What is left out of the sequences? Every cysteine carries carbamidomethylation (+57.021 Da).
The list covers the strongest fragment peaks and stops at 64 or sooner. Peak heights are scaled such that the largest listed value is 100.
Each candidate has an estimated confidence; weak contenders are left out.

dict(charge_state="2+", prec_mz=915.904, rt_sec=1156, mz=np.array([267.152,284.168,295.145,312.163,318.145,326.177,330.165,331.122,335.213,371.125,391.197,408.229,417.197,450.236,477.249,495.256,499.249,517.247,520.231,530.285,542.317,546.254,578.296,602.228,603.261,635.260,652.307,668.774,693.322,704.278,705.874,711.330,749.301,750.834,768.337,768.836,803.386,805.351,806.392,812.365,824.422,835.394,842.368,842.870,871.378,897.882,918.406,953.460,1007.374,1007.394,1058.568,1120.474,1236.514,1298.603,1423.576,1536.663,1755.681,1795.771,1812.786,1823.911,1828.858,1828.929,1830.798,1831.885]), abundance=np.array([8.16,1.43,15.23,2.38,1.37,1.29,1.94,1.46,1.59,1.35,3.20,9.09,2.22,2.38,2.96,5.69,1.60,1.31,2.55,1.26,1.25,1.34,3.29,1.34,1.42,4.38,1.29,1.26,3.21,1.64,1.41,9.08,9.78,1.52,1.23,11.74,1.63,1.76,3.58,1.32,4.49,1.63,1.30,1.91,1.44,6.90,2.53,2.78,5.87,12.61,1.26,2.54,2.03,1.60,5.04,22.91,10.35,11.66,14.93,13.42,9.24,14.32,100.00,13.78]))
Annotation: 391.20 is y3 +ESR | 520.23 is y4 +E | 635.26 is y5 +D | 749.30 is y6 +N | 1007.39 is y8 +EE | 1120.47 is y9 +L | 668.77 is y11(2+) +TD | 1423.58 is y12 +S | 1536.66 is y13 +L | 768.84 is y13(2+) | 842.37 is y14(2+) +F | 295.15 is b2 +FF | 408.23 is b3 +L | 495.26 is b4 +S | 711.33 is b6 +TD | 824.42 is b7 +L | 953.46 is b8 +E | 477.25 is b4-H2O | 578.30 is b5-H2O | 693.32 is b6-H2O | 806.39 is b7-H2O | 267.15 is a2 | 1830.80 is prec | 330.17 is internal TDL | 417.20 is internal LSTD | 842.87 is y14(2+) iso1
Sequences that fit:
1) FFLSTDLEENDEESR | near certain, 99%
Modifications: none
Matched intensity: 63%
Bonds covered: 11 of 14
From protein: Alpha-glucan phosphorylase (Amuc_0235, B2UMC9)
Protein's organism: Akkermansia muciniphila

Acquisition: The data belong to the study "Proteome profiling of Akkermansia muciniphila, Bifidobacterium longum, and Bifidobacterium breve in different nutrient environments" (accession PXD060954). The sample was sourced from Akkermansia muciniphila ATCC BAA-835. Conditions of this sample: strain: ATCC BAA-835; treatment: monoculture; medium: BHI base medium; material: cell pellet; time: 24 h. The proteins underwent trypsin digestion. Instrument of acquisition: timsTOF Pro.